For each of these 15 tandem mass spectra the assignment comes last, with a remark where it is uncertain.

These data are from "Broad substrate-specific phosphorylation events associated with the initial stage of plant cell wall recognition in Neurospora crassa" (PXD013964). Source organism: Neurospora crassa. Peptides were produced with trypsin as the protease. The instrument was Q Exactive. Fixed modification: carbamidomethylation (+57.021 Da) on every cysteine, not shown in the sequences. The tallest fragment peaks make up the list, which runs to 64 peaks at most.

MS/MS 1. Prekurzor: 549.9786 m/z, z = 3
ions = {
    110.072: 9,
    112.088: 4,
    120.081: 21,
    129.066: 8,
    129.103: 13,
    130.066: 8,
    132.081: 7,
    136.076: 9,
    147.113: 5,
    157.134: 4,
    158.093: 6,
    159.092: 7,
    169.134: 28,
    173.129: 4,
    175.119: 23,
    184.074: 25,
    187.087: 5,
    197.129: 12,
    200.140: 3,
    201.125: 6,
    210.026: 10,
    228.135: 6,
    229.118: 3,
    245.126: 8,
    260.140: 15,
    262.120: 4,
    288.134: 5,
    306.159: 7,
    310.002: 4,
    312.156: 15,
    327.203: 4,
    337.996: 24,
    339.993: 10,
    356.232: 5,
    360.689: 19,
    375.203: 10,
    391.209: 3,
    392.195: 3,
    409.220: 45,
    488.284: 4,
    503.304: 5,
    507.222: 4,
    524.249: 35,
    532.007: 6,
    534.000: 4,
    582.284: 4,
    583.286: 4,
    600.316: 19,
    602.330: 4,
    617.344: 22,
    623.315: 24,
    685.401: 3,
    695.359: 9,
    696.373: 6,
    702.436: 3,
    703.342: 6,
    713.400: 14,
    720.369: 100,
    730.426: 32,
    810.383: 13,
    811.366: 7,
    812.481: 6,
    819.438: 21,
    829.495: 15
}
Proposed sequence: KNLFNLVVPVDFSR (confident)
Modified residues: none; Chemical formula: C77H122N20O20; Precursor mass error: -0.3 ppm; Order not fixed by the main ion series: K1-L3, F12-S13
Peaks accounted for:
175.119: y1
409.220: y3
524.249: y4
623.315: y5
720.369: y6
360.689: y6^2
819.438: y7
356.232: b3
503.304: b4
617.344: b5
730.426: b6
829.495: b7
158.093: y1-NH3
245.126: y2-NH3
391.209: y3-H2O
392.195: y3-NH3
507.222: y4-NH3
703.342: y6-NH3
600.316: b5-NH3
713.400: b6-NH3
702.436: a6
169.134: int. VP-CO
197.129: int. VP
200.140: int. NL-CO
228.135: int. NL
262.120: int. FN
312.156: int. PVD
327.203: int. NLV
375.203: int. NLF
488.284: int. LFNL
112.088: immonium R-NH3
120.081: immonium F

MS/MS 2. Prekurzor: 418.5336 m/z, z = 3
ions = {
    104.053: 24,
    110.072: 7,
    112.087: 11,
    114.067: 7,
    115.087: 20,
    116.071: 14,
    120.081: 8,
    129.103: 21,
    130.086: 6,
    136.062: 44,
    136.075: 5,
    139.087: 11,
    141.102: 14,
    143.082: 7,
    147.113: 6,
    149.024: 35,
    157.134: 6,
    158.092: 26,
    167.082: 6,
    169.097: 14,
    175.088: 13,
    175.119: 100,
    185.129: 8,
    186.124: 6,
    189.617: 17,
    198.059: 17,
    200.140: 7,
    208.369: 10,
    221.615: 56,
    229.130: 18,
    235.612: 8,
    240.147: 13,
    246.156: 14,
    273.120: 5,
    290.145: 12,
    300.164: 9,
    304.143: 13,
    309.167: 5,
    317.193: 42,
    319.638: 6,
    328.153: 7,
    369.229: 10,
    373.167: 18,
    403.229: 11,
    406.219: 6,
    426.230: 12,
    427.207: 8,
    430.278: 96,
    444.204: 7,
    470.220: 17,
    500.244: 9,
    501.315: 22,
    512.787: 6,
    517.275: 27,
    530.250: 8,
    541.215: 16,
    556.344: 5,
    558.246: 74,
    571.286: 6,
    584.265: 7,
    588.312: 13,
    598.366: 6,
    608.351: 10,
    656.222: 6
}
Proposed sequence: MSRS(+79.97)NPALAAR (tentative); or MS(+79.97)RSNPALAAR (tentative)
Peaks accounted for for the leading candidate:
175.119: y1
246.156: y2
317.193: y3
430.278: y4
501.315: y5
598.366: y6
656.222: b5
158.092: y1-NH3
229.130: y2-NH3
300.164: y3-NH3
512.787: y10-H3PO4^2
444.204: b4-H3PO4
558.246: b5-H3PO4
328.153: b6-H3PO4^2
115.087: int. AA-CO
141.102: int. PA-CO
143.082: int. AA
157.134: int. AL-CO
169.097: int. PA
185.129: int. AL
104.053: immonium M
112.087: immonium R-NH3

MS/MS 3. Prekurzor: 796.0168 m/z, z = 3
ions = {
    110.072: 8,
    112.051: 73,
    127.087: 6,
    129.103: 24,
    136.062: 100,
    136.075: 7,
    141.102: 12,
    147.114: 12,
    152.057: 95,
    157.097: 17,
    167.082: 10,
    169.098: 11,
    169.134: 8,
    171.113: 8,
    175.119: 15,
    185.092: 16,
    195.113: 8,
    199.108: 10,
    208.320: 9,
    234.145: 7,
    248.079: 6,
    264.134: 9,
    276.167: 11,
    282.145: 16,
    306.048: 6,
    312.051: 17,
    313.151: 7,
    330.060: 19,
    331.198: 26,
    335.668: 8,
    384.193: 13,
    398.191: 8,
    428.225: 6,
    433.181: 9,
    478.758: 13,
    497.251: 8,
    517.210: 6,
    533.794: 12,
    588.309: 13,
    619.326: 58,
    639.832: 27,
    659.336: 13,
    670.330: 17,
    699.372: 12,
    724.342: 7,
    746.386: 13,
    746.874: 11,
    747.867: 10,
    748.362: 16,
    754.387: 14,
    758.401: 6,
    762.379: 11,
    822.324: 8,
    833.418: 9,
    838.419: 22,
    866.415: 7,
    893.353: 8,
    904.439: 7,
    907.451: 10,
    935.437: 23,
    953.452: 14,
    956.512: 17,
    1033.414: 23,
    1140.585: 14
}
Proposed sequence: ARAES(+79.97)S(+79.97)ASAASPPSPTVAQEPSK (doubtful); or ARAES(+79.97)SAS(+79.97)AASPPSPTVAQEPSK (doubtful); or ARAESS(+79.97)AS(+79.97)AASPPSPTVAQEPSK (doubtful); or ARAES(+79.97)SASAAS(+79.97)PPSPTVAQEPSK (doubtful)
Peaks accounted for for the leading candidate:
147.114: y1
234.145: y2
331.198: y3
588.309: y5
659.336: y6
758.401: y7
956.512: y9
478.758: y9^2
1140.585: y11
619.326: y12^2
428.225: b4
129.103: y1-H2O
157.097: y3-H2O^2
497.251: b5-H3PO4
822.324: b8-H3PO4
893.353: b9-H3PO4
264.134: int. SPP-H2O
282.145: int. SPP

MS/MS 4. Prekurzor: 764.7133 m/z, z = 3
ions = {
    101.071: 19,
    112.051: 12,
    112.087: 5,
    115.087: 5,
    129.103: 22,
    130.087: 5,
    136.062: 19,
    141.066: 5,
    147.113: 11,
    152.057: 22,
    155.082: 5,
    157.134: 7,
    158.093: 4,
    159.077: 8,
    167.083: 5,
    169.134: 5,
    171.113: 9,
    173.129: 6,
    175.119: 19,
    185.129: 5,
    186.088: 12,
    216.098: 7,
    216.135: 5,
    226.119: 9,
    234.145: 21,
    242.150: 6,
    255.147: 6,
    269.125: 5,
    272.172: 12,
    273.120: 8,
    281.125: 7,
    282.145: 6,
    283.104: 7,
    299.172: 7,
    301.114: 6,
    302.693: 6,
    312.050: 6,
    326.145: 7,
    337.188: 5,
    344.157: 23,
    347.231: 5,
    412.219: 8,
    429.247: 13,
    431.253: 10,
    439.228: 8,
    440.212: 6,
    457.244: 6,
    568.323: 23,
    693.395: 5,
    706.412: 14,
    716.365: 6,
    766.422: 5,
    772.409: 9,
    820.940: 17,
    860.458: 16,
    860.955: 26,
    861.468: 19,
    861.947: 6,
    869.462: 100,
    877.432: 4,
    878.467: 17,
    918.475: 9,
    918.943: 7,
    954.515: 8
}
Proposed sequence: ASQGLPPGSRGS(+79.97)QAGPPVPQAPR (tentative); or ASQGLPPGS(+79.97)RGSQAGPPVPQAPR (doubtful)
Peaks accounted for for the leading candidate:
175.119: y1
272.172: y2
568.323: y5
431.253: y8^2
159.077: b2
344.157: b4
457.244: b5
158.093: y1-NH3
255.147: y2-NH3
772.409: y16-H3PO4^2
820.940: y17-H3PO4^2
869.462: y18-H3PO4^2
954.515: y20-H3PO4^2
141.066: b2-H2O
269.125: b3-H2O
326.145: b4-H2O
439.228: b5-H2O
440.212: b5-NH3
429.247: a5
226.119: int. AGP
273.120: int. SQG
299.172: int. QGL
101.071: immonium Q
112.087: immonium R-NH3

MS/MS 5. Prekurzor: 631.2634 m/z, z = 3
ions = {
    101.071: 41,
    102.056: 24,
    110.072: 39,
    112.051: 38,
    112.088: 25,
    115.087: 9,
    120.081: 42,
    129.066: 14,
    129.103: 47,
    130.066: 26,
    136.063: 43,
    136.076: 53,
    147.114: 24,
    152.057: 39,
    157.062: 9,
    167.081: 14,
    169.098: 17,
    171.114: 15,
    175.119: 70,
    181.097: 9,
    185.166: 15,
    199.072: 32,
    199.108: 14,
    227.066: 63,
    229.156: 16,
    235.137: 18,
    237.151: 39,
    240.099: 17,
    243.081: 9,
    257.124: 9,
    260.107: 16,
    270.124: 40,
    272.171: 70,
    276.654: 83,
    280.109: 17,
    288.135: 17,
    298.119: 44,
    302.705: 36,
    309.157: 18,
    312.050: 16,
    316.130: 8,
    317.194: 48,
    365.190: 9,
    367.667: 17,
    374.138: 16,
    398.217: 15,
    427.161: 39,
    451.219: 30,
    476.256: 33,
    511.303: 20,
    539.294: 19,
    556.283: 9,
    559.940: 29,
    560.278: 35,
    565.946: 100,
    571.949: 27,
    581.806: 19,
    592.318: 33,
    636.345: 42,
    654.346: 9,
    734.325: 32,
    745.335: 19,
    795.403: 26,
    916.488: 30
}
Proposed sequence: RRSS(+79.97)TFS(+79.97)DYSLDAAR (doubtful); or RRS(+79.97)STFS(+79.97)DYSLDAAR (doubtful); or RRSS(+79.97)T(+79.97)FSDYSLDAAR (doubtful); or RRS(+79.97)ST(+79.97)FSDYSLDAAR (doubtful)
Peaks accounted for for the leading candidate:
175.119: y1
317.194: y3
795.403: y7
235.137: b4-H3PO4^2
112.088: immonium R-NH3
120.081: immonium F
136.076: immonium Y

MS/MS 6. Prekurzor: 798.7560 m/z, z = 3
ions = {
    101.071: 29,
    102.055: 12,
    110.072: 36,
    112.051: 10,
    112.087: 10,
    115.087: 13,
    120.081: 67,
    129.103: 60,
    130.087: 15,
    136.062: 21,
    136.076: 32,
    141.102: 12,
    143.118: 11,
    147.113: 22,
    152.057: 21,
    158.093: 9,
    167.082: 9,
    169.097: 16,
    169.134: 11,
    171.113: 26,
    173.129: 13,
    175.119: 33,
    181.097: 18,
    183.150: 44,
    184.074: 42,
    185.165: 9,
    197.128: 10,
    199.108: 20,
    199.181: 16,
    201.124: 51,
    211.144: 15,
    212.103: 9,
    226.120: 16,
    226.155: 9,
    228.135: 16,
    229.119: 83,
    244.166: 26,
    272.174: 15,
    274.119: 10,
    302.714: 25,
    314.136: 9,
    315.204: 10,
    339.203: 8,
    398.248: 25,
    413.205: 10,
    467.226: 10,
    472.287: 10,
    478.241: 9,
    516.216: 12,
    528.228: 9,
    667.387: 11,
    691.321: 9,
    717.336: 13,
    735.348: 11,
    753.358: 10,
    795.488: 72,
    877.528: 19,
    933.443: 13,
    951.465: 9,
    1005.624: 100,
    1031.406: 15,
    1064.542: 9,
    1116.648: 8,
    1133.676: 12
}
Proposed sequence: SLS(+79.97)HASSTPTLVQPIPIRPGQK (doubtful); or SLSHAS(+79.97)STPTLVQPIPIRPGQK (doubtful); or S(+79.97)LSHASSTPTLVQPIPIRPGQK (doubtful); or SLSHASST(+79.97)PTLVQPIPIRPGQK (doubtful)
Peaks accounted for for the leading candidate:
147.113: y1
795.488: y7
398.248: y7^2
1005.624: y9
1133.676: y10
201.124: b2
129.103: y1-H2O
130.087: y1-NH3
1116.648: y10-NH3
478.241: b5-H3PO4
753.358: b8-H3PO4
951.465: b10-H3PO4
516.216: b10-H2O^2
1064.542: b11-H3PO4
735.348: b14-NH3^2
173.129: a2
339.203: int. QPI
101.071: immonium Q
110.072: immonium H
112.087: immonium R-NH3

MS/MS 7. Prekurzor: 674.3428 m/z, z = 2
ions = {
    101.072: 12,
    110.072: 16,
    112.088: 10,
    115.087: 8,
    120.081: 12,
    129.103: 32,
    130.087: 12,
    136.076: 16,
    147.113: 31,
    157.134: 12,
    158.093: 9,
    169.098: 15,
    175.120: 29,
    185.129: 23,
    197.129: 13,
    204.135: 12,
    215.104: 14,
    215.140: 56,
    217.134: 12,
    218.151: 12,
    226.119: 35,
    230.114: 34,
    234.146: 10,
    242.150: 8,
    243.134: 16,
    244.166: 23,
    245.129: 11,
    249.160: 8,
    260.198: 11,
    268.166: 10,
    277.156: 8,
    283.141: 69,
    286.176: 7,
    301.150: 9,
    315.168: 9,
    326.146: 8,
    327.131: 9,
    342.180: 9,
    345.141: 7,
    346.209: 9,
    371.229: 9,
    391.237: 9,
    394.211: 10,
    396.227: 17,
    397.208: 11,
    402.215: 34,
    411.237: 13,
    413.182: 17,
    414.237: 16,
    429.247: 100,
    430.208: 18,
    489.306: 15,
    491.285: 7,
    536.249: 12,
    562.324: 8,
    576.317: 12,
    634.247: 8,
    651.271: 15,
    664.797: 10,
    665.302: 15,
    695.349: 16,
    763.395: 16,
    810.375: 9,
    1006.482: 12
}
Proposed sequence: EIVDQSNASSAVK (fairly confident)
Modified residues: none; Chemical formula: C55H94N16O23; Precursor mass error: +2.4 ppm; Order not fixed by the main ion series: E1-I2, D4-Q5, S6-N7, S9-V12
Peaks accounted for:
147.113: y1
491.285: y5
562.324: y6
763.395: y8
1006.482: y10
243.134: b2
129.103: y1-H2O
130.087: y1-NH3
215.140: a2
101.072: immonium Q

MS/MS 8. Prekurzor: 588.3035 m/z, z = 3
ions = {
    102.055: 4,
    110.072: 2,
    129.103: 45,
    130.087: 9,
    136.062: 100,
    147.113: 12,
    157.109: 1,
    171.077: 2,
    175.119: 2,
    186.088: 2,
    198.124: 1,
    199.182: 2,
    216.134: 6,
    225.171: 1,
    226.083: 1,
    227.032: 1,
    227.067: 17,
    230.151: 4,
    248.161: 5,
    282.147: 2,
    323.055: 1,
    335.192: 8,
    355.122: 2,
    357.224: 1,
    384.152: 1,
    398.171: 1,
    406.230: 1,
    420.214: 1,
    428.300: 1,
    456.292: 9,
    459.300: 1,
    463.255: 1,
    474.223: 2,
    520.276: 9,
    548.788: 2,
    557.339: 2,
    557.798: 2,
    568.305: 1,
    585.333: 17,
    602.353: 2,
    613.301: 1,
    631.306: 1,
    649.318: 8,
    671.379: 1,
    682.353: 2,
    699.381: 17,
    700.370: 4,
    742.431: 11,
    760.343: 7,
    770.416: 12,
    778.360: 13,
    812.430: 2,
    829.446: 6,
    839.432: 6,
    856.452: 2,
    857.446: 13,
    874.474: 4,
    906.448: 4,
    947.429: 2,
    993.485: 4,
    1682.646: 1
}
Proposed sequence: RISVENASKEEGGASTK (confident)
Modified residues: none; Chemical formula: C71H123N23O29; Precursor mass error: +1.7 ppm; Order not fixed by the main ion series: R1-S3
Peaks accounted for:
147.113: y1
248.161: y2
335.192: y3
406.230: y4
463.255: y5
520.276: y6
649.318: y7
778.360: y8
906.448: y9
993.485: y10
357.224: b3
456.292: b4
585.333: b5
699.381: b6
770.416: b7
857.446: b8
557.798: b10^2
129.103: y1-H2O
130.087: y1-NH3
230.151: y2-H2O
631.306: y7-H2O
760.343: y8-H2O
568.305: b5-NH3
682.353: b6-NH3
839.432: b8-H2O
548.788: b10-H2O^2
428.300: a4
557.339: a5
186.088: int. NA
198.124: int. SK-H2O
216.134: int. SK
474.223: int. SKEE
102.055: immonium E

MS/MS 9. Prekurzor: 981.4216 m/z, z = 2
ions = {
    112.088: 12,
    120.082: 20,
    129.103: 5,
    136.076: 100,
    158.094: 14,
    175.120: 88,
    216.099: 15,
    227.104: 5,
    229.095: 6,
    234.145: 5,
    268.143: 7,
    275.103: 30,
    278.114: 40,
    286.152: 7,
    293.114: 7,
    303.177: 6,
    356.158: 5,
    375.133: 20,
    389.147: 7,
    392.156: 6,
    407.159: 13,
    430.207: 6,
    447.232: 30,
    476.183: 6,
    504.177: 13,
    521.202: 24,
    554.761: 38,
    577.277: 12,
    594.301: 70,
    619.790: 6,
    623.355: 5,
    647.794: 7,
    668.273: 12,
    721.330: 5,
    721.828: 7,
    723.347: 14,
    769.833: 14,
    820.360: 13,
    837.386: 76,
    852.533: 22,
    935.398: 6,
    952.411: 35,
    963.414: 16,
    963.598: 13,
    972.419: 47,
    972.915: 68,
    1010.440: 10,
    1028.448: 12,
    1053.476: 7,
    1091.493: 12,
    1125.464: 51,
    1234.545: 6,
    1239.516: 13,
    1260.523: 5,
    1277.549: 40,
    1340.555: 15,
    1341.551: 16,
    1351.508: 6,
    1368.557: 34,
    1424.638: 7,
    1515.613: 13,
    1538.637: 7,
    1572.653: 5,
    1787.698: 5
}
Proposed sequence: (+42.01)-SYNNFGERDNEFGSQR (confident)
Modified residues: acetylation on the N-terminus; Chemical formula: C82H116N26O31; Precursor mass error: -0.7 ppm; Order not fixed by the main ion series: S1-Y2, G6-E7
Peaks accounted for:
175.120: y1
303.177: y2
447.232: y4
594.301: y5
723.347: y6
837.386: y7
952.411: y8
554.761: y9^2
647.794: y11^2
721.330: y12^2
293.114: b2
407.159: b3
521.202: b4
668.273: b5
1010.440: b8
1125.464: b9
1239.516: b10
1368.557: b11
1515.613: b12
1572.653: b13
158.094: y1-NH3
286.152: y2-NH3
430.207: y4-NH3
577.277: y5-NH3
820.360: y7-NH3
935.398: y8-NH3
1091.493: y9-NH3
1277.549: y11-NH3
1424.638: y12-NH3
769.833: y13-NH3^2
275.103: b2-H2O
389.147: b3-H2O
504.177: b4-NH3
1351.508: b11-NH3
1340.555: a11
972.419: parent-H2O^2
972.915: parent-NH3^2
216.099: int. SQ
229.095: int. NN
278.114: int. YN
392.156: int. YNN
112.088: immonium R-NH3
120.082: immonium F
136.076: immonium Y
721.828: y12^2+i
1341.551: a11+i

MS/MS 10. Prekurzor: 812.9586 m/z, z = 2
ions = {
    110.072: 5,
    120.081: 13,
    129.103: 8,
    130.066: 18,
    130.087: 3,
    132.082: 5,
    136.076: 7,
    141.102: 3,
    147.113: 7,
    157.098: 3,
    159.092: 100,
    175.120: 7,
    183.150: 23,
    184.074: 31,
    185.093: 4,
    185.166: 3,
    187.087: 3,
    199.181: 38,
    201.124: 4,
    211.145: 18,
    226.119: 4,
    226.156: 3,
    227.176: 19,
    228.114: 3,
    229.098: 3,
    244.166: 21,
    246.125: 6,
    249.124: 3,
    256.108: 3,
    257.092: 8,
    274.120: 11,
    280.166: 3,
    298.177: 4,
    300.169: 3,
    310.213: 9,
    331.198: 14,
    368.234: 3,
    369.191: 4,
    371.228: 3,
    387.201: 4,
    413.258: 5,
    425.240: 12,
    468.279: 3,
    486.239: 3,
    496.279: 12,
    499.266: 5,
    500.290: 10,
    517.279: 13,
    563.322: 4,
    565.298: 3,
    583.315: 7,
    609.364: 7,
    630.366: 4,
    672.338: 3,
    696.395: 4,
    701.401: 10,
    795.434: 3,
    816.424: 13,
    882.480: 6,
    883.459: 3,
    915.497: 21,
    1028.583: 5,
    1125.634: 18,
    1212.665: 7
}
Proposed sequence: LLWSPIVDAIWSPK (confident)
Modified residues: none; Chemical formula: C80H121N17O19; Precursor mass error: +0.1 ppm; Order not fixed by the main ion series: none
Peaks accounted for:
147.113: y1
244.166: y2
331.198: y3
517.279: y4
630.366: y5
701.401: y6
816.424: y7
915.497: y8
1028.583: y9
1125.634: y10
563.322: y10^2
1212.665: y11
227.176: b2
413.258: b3
500.290: b4
129.103: y1-H2O
130.087: y1-NH3
226.156: y2-H2O
499.266: y4-H2O
199.181: a2
157.098: int. SP-CO
183.150: int. PI-CO
185.093: int. SP
211.145: int. PI
246.125: int. WS-CO
256.108: int. WS-H2O
274.120: int. WS
280.166: int. SPI-H2O
298.177: int. SPI
310.213: int. PIV
369.191: int. LWS-H2O
387.201: int. LWS
425.240: int. PIVD
486.239: int. DAIW
496.279: int. PIVDA
609.364: int. PIVDAI
159.092: immonium W

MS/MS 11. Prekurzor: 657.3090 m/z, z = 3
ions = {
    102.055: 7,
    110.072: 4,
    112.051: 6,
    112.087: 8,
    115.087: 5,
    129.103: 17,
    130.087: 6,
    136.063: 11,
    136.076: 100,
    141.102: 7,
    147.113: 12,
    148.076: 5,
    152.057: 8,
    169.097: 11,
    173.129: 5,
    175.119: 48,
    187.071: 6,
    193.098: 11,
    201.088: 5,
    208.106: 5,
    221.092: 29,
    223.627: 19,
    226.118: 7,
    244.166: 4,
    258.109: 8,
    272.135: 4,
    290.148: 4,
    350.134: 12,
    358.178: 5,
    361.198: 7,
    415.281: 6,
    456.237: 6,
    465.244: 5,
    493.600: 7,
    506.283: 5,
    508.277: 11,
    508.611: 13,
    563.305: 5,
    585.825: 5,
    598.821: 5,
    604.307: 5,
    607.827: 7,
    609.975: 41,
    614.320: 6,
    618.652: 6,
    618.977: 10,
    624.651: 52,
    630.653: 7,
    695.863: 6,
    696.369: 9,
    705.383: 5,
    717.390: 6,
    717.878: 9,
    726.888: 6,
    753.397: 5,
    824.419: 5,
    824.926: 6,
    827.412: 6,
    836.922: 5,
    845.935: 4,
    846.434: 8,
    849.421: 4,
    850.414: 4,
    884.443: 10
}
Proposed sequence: YGEAPVRTS(+79.97)LTGPDRDR (tentative); or YGEAPVRT(+79.97)SLTGPDRDR (doubtful); or YGEAPVRTSLT(+79.97)GPDRDR (doubtful)
Peaks accounted for for the leading candidate:
175.119: y1
290.148: y2
223.627: y3^2
358.178: y6^2
465.244: y8^2
221.092: b2
350.134: b3
272.135: y2-H2O
456.237: y8-H2O^2
849.421: b16-H3PO4^2
193.098: a2
624.651: parent-H3PO4^3
141.102: int. AP-CO
169.097: int. AP
187.071: int. GE
201.088: int. EA
258.109: int. GEA
102.055: immonium E
112.087: immonium R-NH3
136.076: immonium Y

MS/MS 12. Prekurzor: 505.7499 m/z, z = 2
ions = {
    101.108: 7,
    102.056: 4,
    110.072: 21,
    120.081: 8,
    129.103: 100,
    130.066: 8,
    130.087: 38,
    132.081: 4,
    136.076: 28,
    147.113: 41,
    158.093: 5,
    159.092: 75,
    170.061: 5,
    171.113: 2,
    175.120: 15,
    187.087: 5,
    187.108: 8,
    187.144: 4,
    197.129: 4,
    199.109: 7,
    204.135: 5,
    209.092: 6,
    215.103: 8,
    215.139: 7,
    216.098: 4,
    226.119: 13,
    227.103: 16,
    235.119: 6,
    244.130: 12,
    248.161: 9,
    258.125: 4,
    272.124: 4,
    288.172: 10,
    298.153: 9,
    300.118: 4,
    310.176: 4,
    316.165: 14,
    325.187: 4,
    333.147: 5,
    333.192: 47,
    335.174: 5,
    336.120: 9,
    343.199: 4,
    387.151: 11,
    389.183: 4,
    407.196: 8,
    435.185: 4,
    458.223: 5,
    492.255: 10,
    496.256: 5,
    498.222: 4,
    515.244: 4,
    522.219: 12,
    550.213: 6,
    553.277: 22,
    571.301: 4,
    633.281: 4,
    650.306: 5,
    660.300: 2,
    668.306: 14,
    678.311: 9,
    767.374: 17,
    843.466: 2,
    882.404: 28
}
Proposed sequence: KDVDGYWK (confident)
Modified residues: none; Chemical formula: C47H67N11O14; Precursor mass error: -1.6 ppm; Order not fixed by the main ion series: none
Peaks accounted for:
147.113: y1
333.192: y2
496.256: y3
553.277: y4
668.306: y5
767.374: y6
882.404: y7
244.130: b2
343.199: b3
458.223: b4
515.244: b5
258.125: b5^2
678.311: b6
129.103: y1-H2O
130.087: y1-NH3
316.165: y2-NH3
226.119: b2-H2O
227.103: b2-NH3
325.187: b3-H2O
498.222: b5-NH3
660.300: b6-H2O
101.108: a1
187.108: int. DV-CO
215.103: int. DV
272.124: int. VDG
336.120: int. DGY
387.151: int. DVDG
435.185: int. VDGY
136.076: immonium Y
159.092: immonium W

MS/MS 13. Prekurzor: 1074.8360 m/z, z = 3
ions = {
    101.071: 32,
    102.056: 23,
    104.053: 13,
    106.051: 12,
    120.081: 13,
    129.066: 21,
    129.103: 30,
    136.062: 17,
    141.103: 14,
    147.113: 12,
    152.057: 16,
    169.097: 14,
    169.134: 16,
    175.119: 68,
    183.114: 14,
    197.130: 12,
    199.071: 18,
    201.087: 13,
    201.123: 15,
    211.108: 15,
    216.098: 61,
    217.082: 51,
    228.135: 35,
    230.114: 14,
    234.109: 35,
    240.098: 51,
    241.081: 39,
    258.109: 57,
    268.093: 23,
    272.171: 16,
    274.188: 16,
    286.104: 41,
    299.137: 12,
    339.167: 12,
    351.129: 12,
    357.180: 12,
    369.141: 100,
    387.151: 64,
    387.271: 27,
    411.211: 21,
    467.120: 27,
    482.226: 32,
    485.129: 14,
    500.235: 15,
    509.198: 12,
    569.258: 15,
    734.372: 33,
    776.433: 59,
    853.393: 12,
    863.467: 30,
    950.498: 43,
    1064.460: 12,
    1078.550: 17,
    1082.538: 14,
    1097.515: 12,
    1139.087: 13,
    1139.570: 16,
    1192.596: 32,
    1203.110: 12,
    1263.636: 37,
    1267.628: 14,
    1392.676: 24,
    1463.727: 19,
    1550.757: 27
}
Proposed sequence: NS(+79.97)KNLKPGRSSET(+79.97)LSAEANQSSPYELVR (doubtful); or NS(+79.97)KNLKPGRSS(+79.97)ETLSAEANQSSPYELVR (doubtful); or NS(+79.97)KNLKPGRS(+79.97)SETLSAEANQSSPYELVR (doubtful); or NS(+79.97)KNLKPGRSSETLS(+79.97)AEANQSSPYELVR (doubtful)
Peaks accounted for for the leading candidate:
175.119: y1
274.188: y2
387.271: y3
776.433: y6
863.467: y7
950.498: y8
1078.550: y9
1192.596: y10
1263.636: y11
1392.676: y12
1463.727: y13
1550.757: y14
1064.460: b19-NH3^2
485.129: int. SSET(+79.97)
101.071: immonium Q
102.056: immonium E

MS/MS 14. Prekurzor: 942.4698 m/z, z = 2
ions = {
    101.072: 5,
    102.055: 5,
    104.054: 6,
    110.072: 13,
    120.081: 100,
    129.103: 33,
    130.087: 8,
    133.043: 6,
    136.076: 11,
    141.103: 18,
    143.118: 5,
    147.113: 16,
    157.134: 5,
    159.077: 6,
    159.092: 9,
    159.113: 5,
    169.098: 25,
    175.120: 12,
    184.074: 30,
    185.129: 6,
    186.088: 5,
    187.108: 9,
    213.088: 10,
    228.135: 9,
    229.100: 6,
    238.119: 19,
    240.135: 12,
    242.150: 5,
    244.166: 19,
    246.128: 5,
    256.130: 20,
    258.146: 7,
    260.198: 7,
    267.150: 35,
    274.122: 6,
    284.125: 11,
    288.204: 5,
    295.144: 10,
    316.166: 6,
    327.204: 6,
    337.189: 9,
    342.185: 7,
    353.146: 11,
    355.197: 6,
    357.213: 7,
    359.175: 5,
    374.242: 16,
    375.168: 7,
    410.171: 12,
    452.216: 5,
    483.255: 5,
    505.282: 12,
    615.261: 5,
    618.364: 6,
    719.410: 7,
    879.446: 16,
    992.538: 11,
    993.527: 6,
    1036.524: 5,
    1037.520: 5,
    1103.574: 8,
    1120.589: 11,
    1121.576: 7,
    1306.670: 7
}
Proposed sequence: FFDPASVQLCTLMNIK (confident)
Modified residues: only the fixed ones; Chemical formula: C85H134N20O24S2; Precursor mass error: -3.8 ppm; Order not fixed by the main ion series: P4-A5, S6-V7
Peaks accounted for:
147.113: y1
260.198: y2
374.242: y3
505.282: y4
618.364: y5
719.410: y6
879.446: y7
992.538: y8
1120.589: y9
1306.670: y11
295.144: b2
410.171: b3
129.103: y1-H2O
130.087: y1-NH3
357.213: y3-NH3
1103.574: y9-NH3
267.150: a2
141.103: int. PA-CO
159.077: int. AS
159.113: int. SV-CO
169.098: int. PA
187.108: int. SV
213.088: int. DP
228.135: int. VQ
238.119: int. PAS-H2O
240.135: int. ASV-H2O
242.150: int. QL
246.128: int. LC-CO
256.130: int. PAS
258.146: int. ASV
274.122: int. LC
284.125: int. DPA
355.197: int. PASV
359.175: int. LMN
375.168: int. LCT
483.255: int. PASVQ
101.072: immonium Q
104.054: immonium M
120.081: immonium F
133.043: immonium C(cam)

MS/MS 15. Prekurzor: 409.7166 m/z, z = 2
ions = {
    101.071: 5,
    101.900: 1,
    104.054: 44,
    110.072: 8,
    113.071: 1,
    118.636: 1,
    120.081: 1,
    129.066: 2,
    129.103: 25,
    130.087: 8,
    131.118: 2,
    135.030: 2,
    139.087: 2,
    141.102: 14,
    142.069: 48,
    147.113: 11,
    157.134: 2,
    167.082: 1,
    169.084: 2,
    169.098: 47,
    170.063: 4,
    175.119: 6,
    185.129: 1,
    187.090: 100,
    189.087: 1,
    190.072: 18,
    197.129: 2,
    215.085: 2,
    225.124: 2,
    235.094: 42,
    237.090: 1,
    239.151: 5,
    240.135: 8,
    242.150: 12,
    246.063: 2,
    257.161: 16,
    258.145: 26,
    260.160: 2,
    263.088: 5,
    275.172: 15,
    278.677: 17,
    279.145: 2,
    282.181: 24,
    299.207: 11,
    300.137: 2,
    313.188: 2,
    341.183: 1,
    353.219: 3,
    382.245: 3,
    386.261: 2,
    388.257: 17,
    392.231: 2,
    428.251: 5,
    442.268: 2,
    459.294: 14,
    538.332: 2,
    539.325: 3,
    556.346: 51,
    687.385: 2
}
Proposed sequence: MMPALQK (confident)
Modified residues: none; Chemical formula: C35H63N9O9S2; Precursor mass error: -0.5 ppm; Order not fixed by the main ion series: none
Peaks accounted for:
147.113: y1
275.172: y2
388.257: y3
459.294: y4
556.346: y5
278.677: y5^2
687.385: y6
263.088: b2
129.103: y1-H2O
130.087: y1-NH3
257.161: y2-H2O
258.145: y2-NH3
442.268: y4-NH3
539.325: y5-NH3
235.094: a2
282.181: int. PAL
300.137: int. MPA
313.188: int. ALQ
101.071: immonium Q
104.054: immonium M